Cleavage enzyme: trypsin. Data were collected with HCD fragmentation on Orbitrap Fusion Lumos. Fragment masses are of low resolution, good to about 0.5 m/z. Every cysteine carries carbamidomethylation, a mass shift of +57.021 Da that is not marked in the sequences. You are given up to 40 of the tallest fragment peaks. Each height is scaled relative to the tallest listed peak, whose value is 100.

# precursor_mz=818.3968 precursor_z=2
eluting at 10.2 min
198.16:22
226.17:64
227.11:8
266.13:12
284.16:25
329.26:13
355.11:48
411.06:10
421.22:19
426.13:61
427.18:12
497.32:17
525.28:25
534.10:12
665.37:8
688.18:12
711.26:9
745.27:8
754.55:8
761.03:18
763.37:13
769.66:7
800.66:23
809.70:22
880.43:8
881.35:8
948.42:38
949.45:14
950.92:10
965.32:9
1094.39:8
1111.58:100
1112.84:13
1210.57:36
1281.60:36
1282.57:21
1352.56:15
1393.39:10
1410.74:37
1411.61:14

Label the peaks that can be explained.
284.16 = y2 +HK | 421.22 = y3 +H | 763.37 = y6 +NDI | 948.42 = y8 +GQ | 1111.58 = y9 +Y | 1210.57 = y10 +V | 1281.60 = y11 +A | 1410.74 = y12 +E | 769.66 = y13^2 +Q | 226.17 = b2 +PQ | 355.11 = b3 +E | 426.13 = b4 +A | 525.28 = b5 +V | 688.18 = b6 +Y | 1352.56 = b12 | 266.13 = y2-H2O | 1094.39 = y9-NH3 | 761.03 = y13-H2O^2 | 198.16 = a2 | 497.32 = a5 | 809.70 = prec-H2O^2 | 427.18 = b4 isotope | 949.45 = y8 isotope | 1282.57 = y11 isotope | 1411.61 = y12 isotope

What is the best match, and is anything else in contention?
PQEAVYGQNDIHHK - near certain